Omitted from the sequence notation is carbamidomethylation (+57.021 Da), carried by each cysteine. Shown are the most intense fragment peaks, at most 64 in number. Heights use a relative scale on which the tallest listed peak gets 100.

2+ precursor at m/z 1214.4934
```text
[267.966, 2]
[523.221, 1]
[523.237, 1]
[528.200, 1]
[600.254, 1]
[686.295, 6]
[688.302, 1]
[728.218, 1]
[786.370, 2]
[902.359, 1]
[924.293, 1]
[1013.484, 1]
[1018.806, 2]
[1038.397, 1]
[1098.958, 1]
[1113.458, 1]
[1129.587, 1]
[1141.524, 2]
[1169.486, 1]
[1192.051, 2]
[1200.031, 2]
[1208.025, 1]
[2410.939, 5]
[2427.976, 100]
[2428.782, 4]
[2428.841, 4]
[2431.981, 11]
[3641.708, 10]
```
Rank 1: GCTCSQDDYSLELNVYCSTR 60%
Neutral mass: 2426.972 Da
Annotated peaks: [(523.22, "y4"), (686.30, "y5"), (924.29, "b8"), (1141.52, "y9"), (2427.98, "p")]

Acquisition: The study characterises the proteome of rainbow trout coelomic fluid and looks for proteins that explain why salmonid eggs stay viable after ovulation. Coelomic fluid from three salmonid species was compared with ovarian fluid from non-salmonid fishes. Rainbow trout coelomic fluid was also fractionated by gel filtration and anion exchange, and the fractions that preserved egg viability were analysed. Peptides were generated by digestion with trypsin. MS used: timsTOF Pro.